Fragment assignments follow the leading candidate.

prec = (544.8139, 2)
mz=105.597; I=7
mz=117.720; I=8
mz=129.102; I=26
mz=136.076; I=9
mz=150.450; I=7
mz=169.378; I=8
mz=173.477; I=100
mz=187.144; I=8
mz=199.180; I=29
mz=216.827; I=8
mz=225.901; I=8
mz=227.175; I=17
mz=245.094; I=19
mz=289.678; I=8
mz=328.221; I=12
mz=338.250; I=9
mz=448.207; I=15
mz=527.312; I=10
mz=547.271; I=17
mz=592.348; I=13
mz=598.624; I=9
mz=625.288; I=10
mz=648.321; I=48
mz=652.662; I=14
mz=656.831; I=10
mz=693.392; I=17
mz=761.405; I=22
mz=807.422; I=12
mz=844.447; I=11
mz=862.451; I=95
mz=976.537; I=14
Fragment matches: y1-H2O 129.102; a2 199.180; b2 227.175; b3 328.221; y4 448.207; y5 547.271; y6 648.321; y7 761.405; y8-H2O 844.447; y8 862.451
Potential peptides:
1. LLTLTVADDK - very high
Modified residues: none | Formula: C48H85N11O17 | Calculated mass: 1087.6125 Da | Error: +0.7 ppm | Intensity explained: 49% | Backbone bonds with an ion: 5 of 9 | Precursor neutral mass: 1087.613 Da | Residues the ladder does not order: A7-K10

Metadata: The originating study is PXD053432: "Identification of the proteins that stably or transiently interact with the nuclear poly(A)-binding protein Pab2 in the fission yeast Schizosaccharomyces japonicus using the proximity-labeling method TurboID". Sample: Schizosaccharomyces japonicus. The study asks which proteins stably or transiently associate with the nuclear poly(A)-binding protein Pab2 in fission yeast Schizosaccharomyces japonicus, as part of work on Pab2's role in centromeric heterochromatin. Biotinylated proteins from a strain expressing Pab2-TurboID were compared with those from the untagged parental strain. Cells lysed in RIPA buffer; biotinylated proteins captured on streptavidin beads, trypsin-digested, desalted on SOLAµ plates; label-free nanoLC-MS/MS (Easy-nLC 1200, 60-min C18 gradient) on Orbitrap Fusion; MaxQuant search. Recorded for this sample: material: vegetative cells; genotype: Pab2-TurboID fusion; treatment: bait: Pab2-TurboID proximity labeling; extract: streptavidin enrichment of biotinylated proteins. Enzyme: trypsin. Peptides were fragmented with HCD and the spectra were recorded on Orbitrap Fusion.